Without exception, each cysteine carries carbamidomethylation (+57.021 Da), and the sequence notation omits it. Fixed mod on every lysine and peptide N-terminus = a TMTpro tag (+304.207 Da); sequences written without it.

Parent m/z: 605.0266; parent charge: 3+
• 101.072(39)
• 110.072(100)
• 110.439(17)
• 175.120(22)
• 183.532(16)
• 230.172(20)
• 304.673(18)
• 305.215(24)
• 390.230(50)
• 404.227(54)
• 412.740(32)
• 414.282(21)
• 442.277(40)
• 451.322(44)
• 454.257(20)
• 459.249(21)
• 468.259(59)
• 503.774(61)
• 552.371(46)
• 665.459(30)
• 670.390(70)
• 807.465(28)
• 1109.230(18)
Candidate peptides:
1. HLDHQAAALTK (confidence 0.99)
Formula: C68[13C]14H135N19[15N]4O22
Monoisotopic mass: 1812.0503 Da
Error: +4.2 ppm
Intensity explained: 72%
Bond coverage: 8 of 10
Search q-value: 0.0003
Protein: Fractalkine (Cx3cl1, O35188)
Species: Mus musculus
Neutral mass: 1812.058 Da
Order taken from the database: L2-D3
Assigned peaks: 451.322 -> y1; 552.371 -> y2; 665.459 -> y3; 442.277 -> b1; 670.390 -> b3; 404.227 -> b4(2+); 468.259 -> b5(2+); 503.774 -> b6(2+); 459.249 -> b5-H2O(2+); 414.282 -> a1; 101.072 -> imm. Q; 110.072 -> imm. H; 305.215 -> cleaved tag

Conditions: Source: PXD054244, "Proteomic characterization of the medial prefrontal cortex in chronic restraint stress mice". This sample is of Mus musculus origin. Sample details: material: medial prefrontal cortex. Protein digestion was performed with trypsin. Measurements were performed with Orbitrap Fusion Lumos as the instrument.